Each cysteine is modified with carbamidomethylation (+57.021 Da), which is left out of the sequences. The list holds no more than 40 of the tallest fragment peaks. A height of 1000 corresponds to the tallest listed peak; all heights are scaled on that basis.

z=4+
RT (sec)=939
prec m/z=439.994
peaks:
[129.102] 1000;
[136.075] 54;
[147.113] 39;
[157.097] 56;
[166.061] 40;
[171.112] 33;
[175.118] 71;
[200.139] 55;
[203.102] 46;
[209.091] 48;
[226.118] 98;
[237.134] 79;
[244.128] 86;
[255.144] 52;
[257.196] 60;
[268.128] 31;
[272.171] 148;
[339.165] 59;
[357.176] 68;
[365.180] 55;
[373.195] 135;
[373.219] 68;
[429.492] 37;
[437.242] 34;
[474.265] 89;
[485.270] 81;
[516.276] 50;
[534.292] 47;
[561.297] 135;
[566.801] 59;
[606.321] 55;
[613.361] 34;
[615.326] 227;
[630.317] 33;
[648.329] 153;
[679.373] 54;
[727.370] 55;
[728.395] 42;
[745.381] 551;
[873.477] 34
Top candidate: (+43.01)-IDKKPTSAKPSSTTPR
P(correct): 0.99
Calculated monoisotopic mass: 1755.9479 Da; Precursor neutral mass: 1755.947 Da; Order not shown by the fragments: D2-K3, S7-A8
Identified fragments: 175.118 y(1) | 272.171 y(2) | 373.219 y(3) | 474.265 y(4) | 561.297 y(5) | 648.329 y(6) | 745.381 y(7) | 373.195 y(7)++ | 873.477 y(8) | 437.242 y(8)++ | 516.276 y(10)++ | 566.801 y(11)++ | 615.326 y(12)++ | 679.373 y(13)++ | 534.292 y(15)+++ | 157.097 b(1) | 255.144 y(2)-NH3 | 630.317 y(6)-H2O | 727.370 y(7)-H2O | 606.321 y(12)-H2O++ | 129.102 a(1) | 244.128 a(2) | 200.139 int AK | 203.102 int TT | 257.196 int KK | 357.176 int PTSA | 485.270 int PTSAK

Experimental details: Sample: Homo sapiens. Sample details: clinical group: histologically normal; time: fetal; material: testis; extract: basic reversed-phase peptide fractionation; method: basic reversed-phase fractionation, LTQ Orbitrap Elite; fraction: 11. The fragmentation method was HCD.